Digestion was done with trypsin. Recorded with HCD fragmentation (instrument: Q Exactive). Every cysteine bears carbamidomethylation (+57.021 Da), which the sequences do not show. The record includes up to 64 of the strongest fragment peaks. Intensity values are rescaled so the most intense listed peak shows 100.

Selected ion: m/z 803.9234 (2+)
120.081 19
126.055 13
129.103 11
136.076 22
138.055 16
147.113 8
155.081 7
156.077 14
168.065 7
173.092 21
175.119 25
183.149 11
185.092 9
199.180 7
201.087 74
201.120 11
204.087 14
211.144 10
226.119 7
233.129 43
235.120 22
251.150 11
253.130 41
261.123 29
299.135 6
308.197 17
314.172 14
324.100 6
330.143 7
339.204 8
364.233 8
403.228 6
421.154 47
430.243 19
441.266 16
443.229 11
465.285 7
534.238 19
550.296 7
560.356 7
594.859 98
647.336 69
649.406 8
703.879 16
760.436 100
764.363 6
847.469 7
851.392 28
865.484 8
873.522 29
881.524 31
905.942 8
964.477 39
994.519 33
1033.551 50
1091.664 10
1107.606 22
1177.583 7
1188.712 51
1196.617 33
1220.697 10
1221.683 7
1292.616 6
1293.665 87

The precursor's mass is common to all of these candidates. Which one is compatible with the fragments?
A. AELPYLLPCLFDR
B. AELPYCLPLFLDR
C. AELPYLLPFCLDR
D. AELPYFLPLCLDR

Option B. Matched ions (b and y): 9 for A, 12 for B, 9 for C and 9 for D.

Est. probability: 90%
Peak identities: 175.12: y(1) +R, 403.23: y(3) +LD, 550.30: y(4) +F, 760.44: y(6) +PL, 873.52: y(7) +L, 1033.55: y(8) +C, 1196.62: y(9) +Y, 1293.67: y(10) +P, 647.34: y(10) 2+, 703.88: y(11) 2+ +L, 201.09: b(2) +AE, 314.17: b(3) +L, 173.09: a(2), 183.15: internal LP-CO, 211.14: internal LP, 233.13: internal PY-CO, 261.12: internal PY, 324.10: internal YC, 421.15: internal PYC, 534.24: internal LPYC, 120.08: imm(F), 136.08: imm(Y)